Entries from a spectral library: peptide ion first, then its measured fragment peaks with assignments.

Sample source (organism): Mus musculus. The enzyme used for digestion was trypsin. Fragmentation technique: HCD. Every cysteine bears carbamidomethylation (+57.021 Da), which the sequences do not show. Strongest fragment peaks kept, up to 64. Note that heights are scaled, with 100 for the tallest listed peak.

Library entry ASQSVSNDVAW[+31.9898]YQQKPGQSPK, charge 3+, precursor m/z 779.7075
101.071 <100.0>[immonium Q] 113.071 <7.7> 129.102 <18.2>[y(1)-H2O] 131.081 <17.5>[a(2)] 136.075 <9.8>[immonium Y] 138.055 <14.5> 141.066 <9.5>[b(2)-H2O] 147.112 <10.9>[y(1)] 159.076 <15.5>[b(2)] 159.112 <9.4>[int SV-CO]
171.076 <7.4> 175.118 <7.6> 187.107 <13.8>[int SV] 198.087 <22.4>[int SQ-H2O] 202.082 <9.2>[int SN] 216.097 <24.9>[int SQ] 232.140 <9.7> 240.134 <11.0> 244.165 <30.6>[y(2)] 269.124 <18.8>[b(3)-H2O]
285.119 <9.0> 287.134 <8.8>[b(3)] 290.113 <7.3>[int AW[+31.9898]] 297.155 <7.3> 317.109 <39.8>[int SND] 329.145 <11.8>[int NDV] 331.197 <19.1>[y(3)] 332.090 <15.7> 350.101 <47.6> 356.156 <37.0>[b(4)-H2O]
360.198 <30.6> 370.171 <6.9>[int PGQS] 374.166 <19.0>[b(4)] 388.182 <7.8>[int SVSN] 416.177 <14.8>[int VSND] 455.224 <13.5>[b(5)-H2O] 613.329 <100.0>[y(6)] 633.313 <9.9> 689.839 <9.1>[y(11)(2+)] 721.014 <8.2>
721.348 <18.1> 725.359 <27.0>[y(12)(2+)] 734.360 <13.1> 741.424 <28.6>[y(7)] 774.893 <24.3>[y(13)(2+)] 832.407 <16.2>[y(14)(2+)] 852.454 <7.4>[y(8)-NH3] 869.482 <16.4>[y(8)] 889.428 <16.4>[y(15)(2+)] 894.388 <20.6>
924.436 <12.9>[y(16)-NH3(2+)] 932.943 <69.9>[y(16)(2+)] 980.516 <11.4>[y(9)-NH3] 982.468 <15.3> 997.540 <22.0>[y(9)] 1009.415 <29.4> 1017.492 <6.8> 1025.994 <24.3>[y(18)(2+)] 1096.449 <84.9> 1160.603 <19.9>[y(10)]
1209.533 <27.7> 1361.648 <10.4>[y(11)-NH3] 1378.672 <14.1>[y(11)] 1449.710 <32.0>[y(12)]
Conf.: probable